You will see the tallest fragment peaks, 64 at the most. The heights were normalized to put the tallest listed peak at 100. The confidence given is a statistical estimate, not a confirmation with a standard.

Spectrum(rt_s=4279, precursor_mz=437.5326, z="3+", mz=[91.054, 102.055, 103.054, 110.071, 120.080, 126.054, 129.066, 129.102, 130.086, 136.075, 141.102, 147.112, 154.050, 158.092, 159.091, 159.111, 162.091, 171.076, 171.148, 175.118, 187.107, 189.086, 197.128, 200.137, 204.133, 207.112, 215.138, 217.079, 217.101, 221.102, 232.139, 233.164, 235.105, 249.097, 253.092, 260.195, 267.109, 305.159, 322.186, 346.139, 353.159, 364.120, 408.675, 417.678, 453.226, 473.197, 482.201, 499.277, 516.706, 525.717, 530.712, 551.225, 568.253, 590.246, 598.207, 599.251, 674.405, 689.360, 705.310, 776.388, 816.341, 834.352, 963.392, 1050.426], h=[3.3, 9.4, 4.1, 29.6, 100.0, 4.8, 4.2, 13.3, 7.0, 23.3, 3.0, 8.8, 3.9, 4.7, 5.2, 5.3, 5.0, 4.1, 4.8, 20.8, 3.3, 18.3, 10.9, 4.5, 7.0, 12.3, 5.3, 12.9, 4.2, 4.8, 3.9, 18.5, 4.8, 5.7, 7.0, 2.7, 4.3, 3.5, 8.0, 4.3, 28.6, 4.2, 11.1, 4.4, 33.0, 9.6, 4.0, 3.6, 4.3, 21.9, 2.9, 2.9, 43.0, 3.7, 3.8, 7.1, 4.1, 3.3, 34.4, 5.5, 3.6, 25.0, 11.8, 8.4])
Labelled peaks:
y1 175.118
y2 322.186
y3 453.226
y4 568.253
y5 705.310
y5++ 353.159
y6 834.352
y6++ 417.678
y7 963.392
y7++ 482.201
y8 1050.426
y8++ 525.717
y9++ 599.251
y1-NH3 158.092
y2-NH3 305.159
y4-NH3 551.225
y6-H2O 816.341
y6-H2O++ 408.675
y7-H2O++ 473.197
y8-H2O++ 516.706
y9-H2O++ 590.246
a2 233.164
SE-CO internal 189.086
FS-CO internal 207.112
SE internal 217.079
FS internal 235.105
EH-H2O internal 249.097
HD internal 253.092
EH internal 267.109
imm E 102.055
imm H 110.071
imm F 120.080
Interpretation: IFSEEHDMFR (almost certain)
Chemical formula: C58H83N15O18S | Monoisotopic mass: 1309.5761 Da | Error: -0.1 ppm | Intensity explained: 74% | Cleavages seen: 9 of 9 | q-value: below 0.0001 | Measured neutral mass: 1309.576 Da

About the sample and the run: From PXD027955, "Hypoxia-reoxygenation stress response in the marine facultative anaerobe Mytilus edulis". The sample was obtained from Mytilus edulis. Sample details: material: digestive gland mitochondria; extract: phosphoprotein enrichment; treatment: normoxic control. The protease used was trypsin. Instrument | Q Exactive.